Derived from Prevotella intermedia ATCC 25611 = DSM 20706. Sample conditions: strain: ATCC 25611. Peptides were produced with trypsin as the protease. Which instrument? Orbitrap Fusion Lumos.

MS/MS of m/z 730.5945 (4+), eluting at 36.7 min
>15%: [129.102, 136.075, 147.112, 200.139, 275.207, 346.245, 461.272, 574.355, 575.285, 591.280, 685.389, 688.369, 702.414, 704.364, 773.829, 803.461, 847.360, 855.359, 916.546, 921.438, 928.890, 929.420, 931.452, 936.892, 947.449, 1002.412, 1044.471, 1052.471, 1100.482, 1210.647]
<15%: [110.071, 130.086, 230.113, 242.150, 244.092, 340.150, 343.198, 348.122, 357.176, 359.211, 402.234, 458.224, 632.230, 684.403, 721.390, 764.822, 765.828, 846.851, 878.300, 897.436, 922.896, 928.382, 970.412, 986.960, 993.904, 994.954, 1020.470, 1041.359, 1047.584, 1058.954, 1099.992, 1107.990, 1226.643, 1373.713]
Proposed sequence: KVMSELQDM[+15.9949]DESHYYMITQLDAKK (fair, 75%); KVM[+15.9949]SELQDMDESHYYMITQLDAKK (speculative, 25%)
Annotation (best match): Imm-H at 110.071, y1-H2O at 129.102, y1-NH3 at 130.086, Imm-Y at 136.075, y1 at 147.112, internal-AK at 200.139, internal-TQ at 230.113, internal-LQ at 242.150, internal-QD at 244.092, y2 at 275.207, y6-NH3^2+ at 343.198, y3 at 346.245, internal-MSE at 348.122, internal-LQD at 357.176, b3 at 359.211, y7^2+ at 402.234, internal-SELQ at 458.224, y4 at 461.272, y5 at 574.355, b5 at 575.285, y6-H2O at 684.403, y6-NH3 at 685.389, b6 at 688.369, y6 at 702.414, b13-H2O^2+ at 764.822, b13^2+ at 773.829, y7 at 803.461, b14-NH3^2+ at 846.851, b14^2+ at 855.359, y8 at 916.546, y15^2+ at 921.438, b15-NH3^2+ at 928.382, b8 at 931.452, b15^2+ at 936.892, b16-NH3^2+ at 993.904, y16^2+ at 994.954, b16^2+ at 1002.412, y17-CH4SO^2+ at 1020.470, y9 at 1047.584, y17^2+ at 1052.471, b17^2+ at 1058.954, b18-H2O^2+ at 1100.482, y18-NH3^2+ at 1107.990, y10 at 1210.647, y11 at 1373.713